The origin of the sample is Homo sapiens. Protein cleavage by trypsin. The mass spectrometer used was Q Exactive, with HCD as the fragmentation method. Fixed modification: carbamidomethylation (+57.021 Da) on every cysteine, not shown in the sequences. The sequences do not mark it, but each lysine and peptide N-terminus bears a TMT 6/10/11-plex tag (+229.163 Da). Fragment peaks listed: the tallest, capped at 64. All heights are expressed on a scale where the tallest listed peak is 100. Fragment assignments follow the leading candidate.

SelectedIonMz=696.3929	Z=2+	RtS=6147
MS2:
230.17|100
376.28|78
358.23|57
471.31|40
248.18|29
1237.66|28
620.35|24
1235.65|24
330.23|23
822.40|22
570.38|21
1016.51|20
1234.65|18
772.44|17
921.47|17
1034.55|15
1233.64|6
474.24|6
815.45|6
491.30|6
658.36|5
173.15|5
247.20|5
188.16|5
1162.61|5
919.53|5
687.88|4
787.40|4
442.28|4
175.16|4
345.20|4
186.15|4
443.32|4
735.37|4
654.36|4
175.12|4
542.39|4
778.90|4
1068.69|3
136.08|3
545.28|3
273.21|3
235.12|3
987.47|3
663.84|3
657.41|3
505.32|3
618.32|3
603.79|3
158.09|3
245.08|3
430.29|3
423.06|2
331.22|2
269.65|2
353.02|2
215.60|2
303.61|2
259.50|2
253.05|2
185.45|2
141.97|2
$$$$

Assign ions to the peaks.
y1 at 376.28, y2 at 491.30, y3 at 620.35, y4 at 735.37, y5 at 822.40, y6 at 921.47, y7 at 1034.55, b1 at 358.23, b2 at 471.31, b3 at 570.38, b4 at 657.41, b5 at 772.44, b7 at 1016.51, a1 at 330.23, a2 at 443.32, a3 at 542.39, prec-17(2+) at 687.88, internal DE at 245.08, tag ion at 230.17

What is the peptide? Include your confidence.
QLVSDEDK (99%)

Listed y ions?
y1, y2, y3, y4, y5, y6 and y7.

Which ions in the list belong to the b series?
b1, b2, b3, b4, b5 and b7.

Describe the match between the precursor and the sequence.
Theoretical m/z = 696.3928, thus error = +0.2 ppm.